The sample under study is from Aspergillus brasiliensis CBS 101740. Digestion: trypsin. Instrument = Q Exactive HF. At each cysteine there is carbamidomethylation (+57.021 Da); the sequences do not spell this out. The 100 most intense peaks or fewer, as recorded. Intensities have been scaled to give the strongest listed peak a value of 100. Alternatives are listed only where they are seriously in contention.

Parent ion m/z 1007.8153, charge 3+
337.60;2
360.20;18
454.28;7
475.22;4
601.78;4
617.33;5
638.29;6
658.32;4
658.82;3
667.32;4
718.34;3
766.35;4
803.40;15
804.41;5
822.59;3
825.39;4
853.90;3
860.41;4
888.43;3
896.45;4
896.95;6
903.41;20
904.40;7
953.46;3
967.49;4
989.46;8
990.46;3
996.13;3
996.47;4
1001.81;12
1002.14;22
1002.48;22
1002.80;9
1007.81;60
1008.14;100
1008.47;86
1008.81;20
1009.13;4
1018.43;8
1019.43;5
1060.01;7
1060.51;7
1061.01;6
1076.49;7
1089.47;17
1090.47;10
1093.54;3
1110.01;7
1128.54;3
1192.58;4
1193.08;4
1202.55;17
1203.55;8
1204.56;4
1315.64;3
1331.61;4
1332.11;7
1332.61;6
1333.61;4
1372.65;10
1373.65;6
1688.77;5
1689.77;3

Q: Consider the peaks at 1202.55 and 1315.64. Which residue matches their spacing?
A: The separation is 113.09, consistent with leucine or isoleucine (L/I) at residue mass 113.08.

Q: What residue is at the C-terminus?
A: R, that is, arginine.

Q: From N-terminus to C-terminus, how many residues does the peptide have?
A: The peptide has 27 residues.

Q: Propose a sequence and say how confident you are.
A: RSPIYADGESKETSQGIIADHQYDGQR 99%

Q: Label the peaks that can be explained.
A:
| m/z | ion |
|---|---|
| 360.20 | y3 +GQR |
| 475.22 | y4 +D |
| 638.29 | y5 +Y |
| 766.35 | y6 +Q |
| 903.41 | y7 +H |
| 1018.43 | y8 +D |
| 1089.47 | y9 +A |
| 1202.55 | y10 +I |
| 601.78 | y10^2 |
| 1315.64 | y11 +I |
| 658.32 | y11^2 |
| 1372.65 | y12 +G |
| 1688.77 | y15 +TSQ |
| 1110.01 | y20^2 |
| 454.28 | b4 |
| 617.33 | b5 +Y |
| 803.40 | b7 +AD |
| 860.41 | b8 +G |
| 989.46 | b9 +E |
| 1076.49 | b10 +S |
| 667.32 | b12^2 +KE |
| 825.39 | b15^2 +TSQ |
| 853.90 | b16^2 +G |
| 1060.01 | b20^2 |
| 1128.54 | b21^2 +H |
| 1192.58 | b22^2 +Q |
| 1331.61 | b24^2 +YD |
| 1332.11 | y24-H2O^2 |
| 1001.81 | p-H2O^3 |
| 1007.81 | p^3 |
| 804.41 | b7+i |
| 904.40 | y7+i |
| 990.46 | b9+i |
| 1002.14 | p-H2O^3+i |
| 1002.48 | p-H2O^3+2i |
| 1008.14 | p^3+i |
| 1008.47 | p^3+2i |
| 1008.81 | p^3+3i |
| 1019.43 | y8+i |
| 1060.51 | b20^2+i |
| 1061.01 | b20^2+2i |
| 1193.08 | b22^2+i |
| 1203.55 | y10+i |
| 1204.56 | y10+2i |
| 1332.61 | y24-H2O^2+i |
| 1373.65 | y12+i |
| 1689.77 | y15+i |

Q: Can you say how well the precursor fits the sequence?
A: The error is +0.6 ppm relative to the theoretical m/z of 1007.8147.